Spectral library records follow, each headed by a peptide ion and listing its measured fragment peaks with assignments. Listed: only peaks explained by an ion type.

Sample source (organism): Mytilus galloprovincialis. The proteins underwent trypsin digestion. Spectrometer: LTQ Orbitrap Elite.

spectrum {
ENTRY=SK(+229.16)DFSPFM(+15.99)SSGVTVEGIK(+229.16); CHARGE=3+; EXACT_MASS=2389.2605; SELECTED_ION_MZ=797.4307
	120.081 <25%> <immonium F>
	157.097 <6%> <GV internal>
	173.129 <17%> <VT-CO internal>
	185.092 <5%> <SP internal>
	201.124 <11%> <VT internal>
	217.064 <4%> <M(+15.99)S-H2O internal>
	217.134 <28%> <PF-CO internal>
	230.170 <54%> <tag ion>
	235.074 <6%> <M(+15.99)S internal>
	235.108 <6%> <FS internal>
	240.134 <3%> <GVT-H2O internal>
	245.129 <21%> <PF internal>
	258.145 <4%> <GVT internal>
	295.111 <3%> <FM(+15.99) internal>
	332.161 <6%> <FSP internal>
	376.276 <62%> <y1>
	392.164 <15%> <PFM(+15.99) internal>
	479.197 <4%> <SPFM(+15.99) internal>
	489.360 <19%> <y2>
	546.382 <69%> <y3>
	560.324 <64%> <b3>
	657.413 <9%> <y4-H2O>
	675.423 <77%> <y4>
	679.399 <23%> <a4>
	707.393 <48%> <b4>
	766.431 <47%> <a5>
	774.493 <32%> <y5>
	776.412 <27%> <b5-H2O>
	794.425 <100%> <b5>
	875.540 <62%> <y6>
	891.478 <4%> <b6>
	907.471 <5%> <y15-NH3²⁺>
	974.604 <8%> <y7>
	1010.554 <29%> <a7>
	1031.629 <17%> <y8>
	1038.545 <29%> <b7>
	1118.666 <6%> <y9>
	1185.580 <4%> <b8>
	1187.685 <4%> <y10-H2O>
	1205.692 <8%> <y10>
	1352.667 <4%> <b11-CH4SO>
}
Assignment confidence: 99%